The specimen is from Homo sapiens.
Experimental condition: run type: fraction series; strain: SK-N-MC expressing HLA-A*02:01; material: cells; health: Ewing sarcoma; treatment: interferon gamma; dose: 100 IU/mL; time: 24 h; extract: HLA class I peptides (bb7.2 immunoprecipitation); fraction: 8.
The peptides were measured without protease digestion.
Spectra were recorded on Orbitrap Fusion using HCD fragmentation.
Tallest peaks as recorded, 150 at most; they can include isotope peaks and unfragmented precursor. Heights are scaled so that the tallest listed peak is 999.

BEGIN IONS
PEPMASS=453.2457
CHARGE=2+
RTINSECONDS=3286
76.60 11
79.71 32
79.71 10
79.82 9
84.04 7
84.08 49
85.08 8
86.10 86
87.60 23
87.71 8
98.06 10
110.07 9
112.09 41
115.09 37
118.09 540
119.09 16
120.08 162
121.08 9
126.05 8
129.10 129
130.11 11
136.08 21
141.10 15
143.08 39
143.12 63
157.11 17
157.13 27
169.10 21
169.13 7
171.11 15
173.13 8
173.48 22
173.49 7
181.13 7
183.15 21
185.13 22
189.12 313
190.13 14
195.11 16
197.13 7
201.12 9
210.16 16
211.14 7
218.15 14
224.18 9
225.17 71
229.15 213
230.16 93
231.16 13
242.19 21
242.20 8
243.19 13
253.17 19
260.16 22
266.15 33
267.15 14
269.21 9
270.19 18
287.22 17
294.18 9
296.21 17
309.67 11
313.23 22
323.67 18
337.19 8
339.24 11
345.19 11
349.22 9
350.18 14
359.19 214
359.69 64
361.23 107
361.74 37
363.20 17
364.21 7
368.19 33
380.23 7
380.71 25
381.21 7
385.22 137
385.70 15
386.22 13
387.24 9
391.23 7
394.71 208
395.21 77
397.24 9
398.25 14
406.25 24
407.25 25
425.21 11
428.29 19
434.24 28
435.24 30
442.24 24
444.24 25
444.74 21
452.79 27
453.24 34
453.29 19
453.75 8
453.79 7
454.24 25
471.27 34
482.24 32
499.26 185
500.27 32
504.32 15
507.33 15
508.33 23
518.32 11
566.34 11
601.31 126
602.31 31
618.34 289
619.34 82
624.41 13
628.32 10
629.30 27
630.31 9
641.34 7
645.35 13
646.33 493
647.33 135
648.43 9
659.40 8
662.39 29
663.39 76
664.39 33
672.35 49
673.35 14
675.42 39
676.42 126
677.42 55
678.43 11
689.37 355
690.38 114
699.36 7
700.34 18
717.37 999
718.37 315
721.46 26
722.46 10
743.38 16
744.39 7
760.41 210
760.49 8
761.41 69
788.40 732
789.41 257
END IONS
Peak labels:
118.09 → y1 +V
189.12 → y2 +A
260.16 → y3 +A
270.19 → b2 +RL
385.22 → b3 +D
442.24 → b4 +G
499.26 → b5 +G
646.33 → b6 +F
323.67 → b6++
717.37 → b7 +A
359.19 → b7++
788.40 → b8 +A
394.71 → b8++
171.11 → y2-H2O
253.17 → b2-NH3
368.19 → b3-NH3
425.21 → b4-NH3
482.24 → b5-NH3
628.32 → b6-H2O
629.30 → b6-NH3
699.36 → b7-H2O
700.34 → b7-NH3
350.18 → b7-H2O++
385.70 → b8-H2O++
242.20 → a2
471.27 → a5
618.34 → a6
689.37 → a7
760.41 → a8
444.24 → precursor-H2O++
453.24 → precursor++
115.09 → int AA-CO
143.08 → int AA
86.10 → Imm-L/I
112.09 → Imm-R-NH3
120.08 → Imm-F
119.09 → y1 M+1
121.08 → Imm-F M+1
190.13 → y2 M+1
359.69 → b7++ M+1
386.22 → b3 M+1
395.21 → b8++ M+1
444.74 → precursor-H2O++ M+1
453.75 → precursor++ M+1
500.27 → b5 M+1
619.34 → a6 M+1
630.31 → b6-NH3 M+1
647.33 → b6 M+1
690.38 → a7 M+1
718.37 → b7 M+1
761.41 → a8 M+1
789.41 → b8 M+1
Peptide matches:
1. RLDGGFAAV, probability 99%
Mods: none | Monoisotopic mass: 904.4767 Da | Cleavages seen: 7 of 8 | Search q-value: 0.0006 | Organism: Homo sapiens | Residues the ladder does not order: R1-L2
Probable second peptide in the scan: KLPPAPAPL, 2+, precursor 452.29. Ions: y2 229.15, b2 242.19, b3 339.24, y4 397.24, b5 507.33, y7 662.39, b7 675.42